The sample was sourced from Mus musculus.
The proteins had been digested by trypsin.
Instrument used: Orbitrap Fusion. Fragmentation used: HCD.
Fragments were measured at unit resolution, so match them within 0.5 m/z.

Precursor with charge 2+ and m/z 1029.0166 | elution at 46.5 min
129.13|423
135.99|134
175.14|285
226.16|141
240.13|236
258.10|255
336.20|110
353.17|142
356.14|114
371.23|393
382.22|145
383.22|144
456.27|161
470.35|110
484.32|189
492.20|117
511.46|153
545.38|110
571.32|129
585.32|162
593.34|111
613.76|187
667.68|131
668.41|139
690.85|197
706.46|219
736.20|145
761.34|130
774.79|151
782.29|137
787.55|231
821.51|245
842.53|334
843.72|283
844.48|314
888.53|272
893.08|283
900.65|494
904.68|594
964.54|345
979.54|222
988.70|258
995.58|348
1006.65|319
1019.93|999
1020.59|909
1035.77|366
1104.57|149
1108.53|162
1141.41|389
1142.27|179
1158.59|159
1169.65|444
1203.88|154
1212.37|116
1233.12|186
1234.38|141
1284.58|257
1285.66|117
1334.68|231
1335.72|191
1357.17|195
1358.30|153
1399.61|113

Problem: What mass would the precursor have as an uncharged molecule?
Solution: 2056.019 Da; that is (m/z − 1.00728) times 2.

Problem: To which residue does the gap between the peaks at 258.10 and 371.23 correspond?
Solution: The residue matching the gap of 113.13 is leucine or isoleucine (L/I), residue mass 113.08.

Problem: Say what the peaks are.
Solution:
175.14 → y1 +R
492.20 → y4 +SVM
593.34 → y5 +T
706.46 → y6 +L
821.51 → y7 +D
1006.65 → y9 +GK
1169.65 → y10 +Y
585.32 → y10(2+)
1284.58 → y11 +D
1399.61 → y12 +D
787.55 → y14(2+) +SS
900.65 → y16(2+) +IL
964.54 → y17(2+) +K
258.10 → b2 +EK
371.23 → b3 +I
484.32 → b4 +L
571.32 → b5 +S
888.53 → b8 +SDD
1108.53 → b10 +YG
240.13 → b2-H2O
353.17 → b3-H2O
1334.68 → b12-NH3
456.27 → a4
1019.93 → precursor-H2O(2+)
135.99 → imm. Y
1285.66 → y11 isotope
1335.72 → b12-NH3 isotope

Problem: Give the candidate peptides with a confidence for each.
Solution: EKILSSDDYGKDLTSVMR
Posterior probability: 99%

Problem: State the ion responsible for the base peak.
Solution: m/z 1019.93 corresponds to precursor-H2O(2+), i.e. the whole peptide after loss of water.

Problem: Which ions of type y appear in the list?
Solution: y1, y4, y5, y6, y7, y9, y10, y11, y12, y14, y16 and y17.

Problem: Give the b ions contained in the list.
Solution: b2, b3, b4, b5, b8 and b10.